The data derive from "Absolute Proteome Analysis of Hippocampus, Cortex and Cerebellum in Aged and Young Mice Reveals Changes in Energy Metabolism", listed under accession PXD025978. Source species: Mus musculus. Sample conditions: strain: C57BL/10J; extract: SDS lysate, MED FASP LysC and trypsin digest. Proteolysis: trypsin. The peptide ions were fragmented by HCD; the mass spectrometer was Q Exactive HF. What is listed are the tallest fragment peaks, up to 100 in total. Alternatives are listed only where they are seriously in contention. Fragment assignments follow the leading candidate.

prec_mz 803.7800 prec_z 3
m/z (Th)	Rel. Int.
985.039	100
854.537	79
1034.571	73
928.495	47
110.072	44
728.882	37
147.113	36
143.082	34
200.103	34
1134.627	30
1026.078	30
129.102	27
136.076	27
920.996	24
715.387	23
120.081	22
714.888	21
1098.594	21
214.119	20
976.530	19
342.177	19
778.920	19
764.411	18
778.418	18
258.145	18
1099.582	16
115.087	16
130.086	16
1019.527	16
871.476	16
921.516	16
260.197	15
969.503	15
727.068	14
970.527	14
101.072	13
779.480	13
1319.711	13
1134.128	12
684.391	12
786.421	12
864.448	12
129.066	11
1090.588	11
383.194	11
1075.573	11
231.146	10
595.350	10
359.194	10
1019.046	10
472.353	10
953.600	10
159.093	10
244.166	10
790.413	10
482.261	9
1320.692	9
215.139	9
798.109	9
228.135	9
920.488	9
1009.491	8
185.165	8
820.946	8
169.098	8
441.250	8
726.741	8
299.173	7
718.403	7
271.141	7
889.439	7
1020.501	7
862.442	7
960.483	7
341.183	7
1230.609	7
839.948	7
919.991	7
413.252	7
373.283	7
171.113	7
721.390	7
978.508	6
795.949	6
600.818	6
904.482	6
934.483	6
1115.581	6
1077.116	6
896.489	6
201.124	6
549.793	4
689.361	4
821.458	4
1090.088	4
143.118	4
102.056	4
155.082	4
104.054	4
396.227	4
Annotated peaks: {"y(1) +K": 147.113, "y(6)": 779.480, "y(11)++": 764.411, "y(12)++ +L": 820.946, "y(13)++ +T": 871.476, "y(14)++ +N": 928.495, "y(15)++ +L": 985.039, "y(16)++ +V": 1034.571, "y(17)++ +Q": 1098.594, "y(18)++ +A": 1134.128, "b(2) +AA": 143.082, "b(3) +A": 214.119, "b(4) +Q": 342.177, "b(5) +V": 441.250, "y(1)-H2O": 129.102, "y(1)-NH3": 130.086, "y(14)-NH3++": 919.991, "y(15)-NH3++": 976.530, "y(17)-NH3++": 1090.088, "a(2)": 115.087, "a(5)": 413.252, "precursor-NH3+++": 798.109, "internal AAQ": 271.141, "internal AQV": 299.173, "Imm-Q": 101.072, "Imm-Y": 136.076, "Imm-W": 159.093, "y(14)-NH3++ 13C": 920.488, "y(18)++ 13C": 1134.627}
Ranking:
#1 AAAQVLNTLWQYRDLRSIYK, probability 85%
Elemental formula: C110H173N31O30
Precursor mass error: +9.0 ppm
Share of listed intensity explained: 42%
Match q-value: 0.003
Source protein: Plakophilin-4 (Pkp4, Q68FH0)
Protein's organism: Mus musculus